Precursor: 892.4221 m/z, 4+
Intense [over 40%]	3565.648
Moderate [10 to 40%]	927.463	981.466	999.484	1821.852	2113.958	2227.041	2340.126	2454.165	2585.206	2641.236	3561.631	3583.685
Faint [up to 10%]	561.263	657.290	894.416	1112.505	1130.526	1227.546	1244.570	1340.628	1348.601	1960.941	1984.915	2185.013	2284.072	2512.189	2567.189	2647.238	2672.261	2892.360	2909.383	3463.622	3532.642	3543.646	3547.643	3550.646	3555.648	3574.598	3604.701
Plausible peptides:
  ADAQQNKFNKDQQSAFYEILN(-17.03)MPNLNEEQR (confidence 35%)
Explained peaks:
m/z 561.26: y4
m/z 999.48: y8
m/z 1130.53: y9
m/z 1227.55: y10
m/z 1340.63: y11
m/z 1821.85: b16
m/z 1984.92: b17
m/z 2113.96: b18
m/z 2227.04: b19
m/z 2340.13: b20
m/z 2892.36: b25
m/z 657.29: y5-H2O
m/z 1112.51: y9-H2O
m/z 2647.24: b23-H2O

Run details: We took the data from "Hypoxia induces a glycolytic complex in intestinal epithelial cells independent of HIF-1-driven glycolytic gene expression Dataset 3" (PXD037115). The sample was obtained from Homo sapiens. Sample details: strain: Caco-2; material: cells. The protein sample was treated with trypsin for digestion. For these measurements the instrument was Q Exactive. Note that fragments of known charge are reported as if singly charged.